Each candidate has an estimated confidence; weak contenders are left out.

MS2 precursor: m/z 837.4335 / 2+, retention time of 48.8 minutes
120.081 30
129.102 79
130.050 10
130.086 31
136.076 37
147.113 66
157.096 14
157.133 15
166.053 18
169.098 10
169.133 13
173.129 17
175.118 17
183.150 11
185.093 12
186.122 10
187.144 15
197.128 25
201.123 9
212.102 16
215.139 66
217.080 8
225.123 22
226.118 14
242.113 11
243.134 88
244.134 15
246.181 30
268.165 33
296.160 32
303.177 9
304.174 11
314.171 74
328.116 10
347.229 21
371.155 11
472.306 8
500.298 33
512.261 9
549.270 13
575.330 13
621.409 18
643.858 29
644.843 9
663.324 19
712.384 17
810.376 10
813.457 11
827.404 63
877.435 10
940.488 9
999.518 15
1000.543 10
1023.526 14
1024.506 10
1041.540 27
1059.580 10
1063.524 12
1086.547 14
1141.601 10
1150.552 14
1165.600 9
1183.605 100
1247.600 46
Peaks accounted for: 175.118 y1, 303.177 y2, 663.324 y5, 1063.524 y9, 1150.552 y10, 1247.600 y11, 243.134 b2, 314.171 b3, 813.457 y7-CH4SO, 999.518 y9-CH4SO, 1086.547 y10-CH4SO, 1183.605 y11-CH4SO, 225.123 b2-H2O, 296.160 b3-H2O, 215.139 a2, 242.113 internal PSG, 371.155 internal PSGE
Proposed sequence: ELALPSGETLNVM(ox)QR (very strong, 99%)
Chemical formula: C70H120N20O25S
Monoisotopic mass: 1672.8454 Da
Mass error: +4.2 ppm
Bond coverage: 8 of 14
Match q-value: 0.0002
Termini: one end was not made by the enzyme

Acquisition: Experimental condition: material: conidial surface peptides (trypsin shaving); medium: potato dextrose agar. The sample was digested using trypsin. MS/MS acquired on Q Exactive HF.